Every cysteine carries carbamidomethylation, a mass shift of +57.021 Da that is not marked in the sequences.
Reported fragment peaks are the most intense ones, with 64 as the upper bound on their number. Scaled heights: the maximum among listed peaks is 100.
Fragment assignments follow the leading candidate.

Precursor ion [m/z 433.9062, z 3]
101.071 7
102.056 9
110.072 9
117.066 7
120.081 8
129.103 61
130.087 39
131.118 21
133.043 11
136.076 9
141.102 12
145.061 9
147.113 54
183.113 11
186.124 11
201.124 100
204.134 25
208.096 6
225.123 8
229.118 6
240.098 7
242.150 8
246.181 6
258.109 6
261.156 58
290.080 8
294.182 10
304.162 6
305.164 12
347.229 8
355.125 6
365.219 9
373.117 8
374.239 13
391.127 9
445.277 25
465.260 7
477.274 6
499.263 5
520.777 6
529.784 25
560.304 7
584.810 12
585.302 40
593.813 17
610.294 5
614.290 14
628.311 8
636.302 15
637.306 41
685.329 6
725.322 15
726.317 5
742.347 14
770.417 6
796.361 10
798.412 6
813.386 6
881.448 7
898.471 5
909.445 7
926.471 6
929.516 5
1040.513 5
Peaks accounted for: {"147.11": "y(1)+ +K", "204.13": "y(2)+ +G", "261.16": "y(3)+ +G", "374.24": "y(4)+ +I", "445.28": "y(5)+ +A", "560.30": "y(6)+ +N[Deamidated]", "929.52": "y(9)+ +NVR", "465.26": "y(9)++", "529.78": "y(10)++ +E", "593.81": "y(11)++ +Q", "242.15": "b(2)+ +IQ", "926.47": "b(8)+", "129.10": "y(1)-H2O+", "130.09": "y(1)-NH3+", "186.12": "y(2)-H2O+", "520.78": "y(10)-H2O++", "584.81": "y(11)-H2O++", "585.30": "y(11)-NH3++", "225.12": "b(2)-NH3+", "909.45": "b(8)-NH3+", "898.47": "a(8)+", "499.26": "internal ENVR", "101.07": "Imm-Q", "102.06": "Imm-E"}
Best match: IQENVRN[Deamidated]AIGGK
Conf.: strong
Next best: IQEN[Deamidated]VRNAIGGK (very weak)
The doubt is over which residue is modified.
Mods: deamidation on N7; Formula: C54H94N18O19; Calculated mass: 1298.6943 Da; Error: +1.9 ppm; Share of listed intensity explained: 49%; Precursor neutral mass: 1298.697 Da

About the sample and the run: The study covers Homo sapiens and Mus musculus. The study profiles the proteome of exosomes and exomeres from cancer cell lines, tissue explants, plasma and other bodily fluids to find pan-exosome markers and cancer-specific exosomal protein biomarkers. Sample conditions: material: exosomes from cell culture supernatant; extract: sequential ultracentrifugation, tryptic digest. The digestion used trypsin. Precursors were fragmented using HCD.